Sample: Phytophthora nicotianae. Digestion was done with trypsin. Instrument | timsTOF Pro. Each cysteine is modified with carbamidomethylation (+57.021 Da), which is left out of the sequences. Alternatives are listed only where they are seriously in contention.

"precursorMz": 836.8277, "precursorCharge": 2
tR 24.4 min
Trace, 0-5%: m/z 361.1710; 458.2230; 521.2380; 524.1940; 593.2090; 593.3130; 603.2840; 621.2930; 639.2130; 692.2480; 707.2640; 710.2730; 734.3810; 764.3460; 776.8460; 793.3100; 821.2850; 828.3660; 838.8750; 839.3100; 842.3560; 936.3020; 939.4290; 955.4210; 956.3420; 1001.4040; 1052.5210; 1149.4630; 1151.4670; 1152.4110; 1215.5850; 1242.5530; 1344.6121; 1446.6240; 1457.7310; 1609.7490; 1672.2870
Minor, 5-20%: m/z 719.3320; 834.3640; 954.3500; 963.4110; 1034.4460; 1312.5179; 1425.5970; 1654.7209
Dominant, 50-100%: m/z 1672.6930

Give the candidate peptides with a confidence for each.
* SCLM(diox)DAEDPTCWR [probable]

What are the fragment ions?
y3 (521.24) | y5 (719.33) | y6 (834.36) | y7 (963.41) | y8 (1034.45) | y9 (1149.46) | y10 (1312.52) | y11 (1425.60) | y12++ (793.31) | b4 (524.19) | b5 (639.21) | b7 (839.31) | b10 (1152.41) | b6-H2O (692.25) | b7-H2O (821.29) | b8-H2O (936.30)

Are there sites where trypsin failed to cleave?
Zero.

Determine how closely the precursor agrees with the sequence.
The expected m/z is 836.8236, making the error +4.9 ppm.